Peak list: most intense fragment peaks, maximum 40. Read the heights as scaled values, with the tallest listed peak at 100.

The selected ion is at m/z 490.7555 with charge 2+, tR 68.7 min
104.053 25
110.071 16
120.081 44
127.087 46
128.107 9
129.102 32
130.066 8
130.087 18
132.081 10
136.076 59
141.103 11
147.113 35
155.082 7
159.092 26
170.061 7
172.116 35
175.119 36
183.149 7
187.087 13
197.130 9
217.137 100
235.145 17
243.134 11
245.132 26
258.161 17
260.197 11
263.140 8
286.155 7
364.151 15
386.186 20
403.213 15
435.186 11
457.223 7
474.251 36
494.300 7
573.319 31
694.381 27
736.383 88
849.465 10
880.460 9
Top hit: MIYVAPMR
Confidence: 99%
Modifications: none
Calculated monoisotopic mass: 979.4983 Da
Precursor mass error: -1.9 ppm
Matched intensity: 52%
Protein: U5 small nuclear ribonucleoprotein 200 kDa helicase (A0A8R2R9V3)
Identified fragments:
y1: 175.119
y3: 403.213
y4: 474.251
y5: 573.319
y6: 736.383
y7: 849.465
b2: 245.132
y3-NH3: 386.186
y4-NH3: 457.223
a2: 217.137
int(YV-CO): 235.145
int(YV): 263.140
immonium M: 104.053
immonium Y: 136.076

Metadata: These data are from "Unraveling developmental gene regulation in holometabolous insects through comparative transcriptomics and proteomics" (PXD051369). Taxon: Bombyx mori. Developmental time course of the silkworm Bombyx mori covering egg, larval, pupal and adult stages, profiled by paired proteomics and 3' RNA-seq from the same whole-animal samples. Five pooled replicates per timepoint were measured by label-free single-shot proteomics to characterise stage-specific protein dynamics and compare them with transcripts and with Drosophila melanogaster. Recorded for this sample: material: whole animal; time: pupa, day 3 post-pupation; stage: pupa. The proteins underwent trypsin digestion. Data were collected with HCD fragmentation on Orbitrap Exploris 480.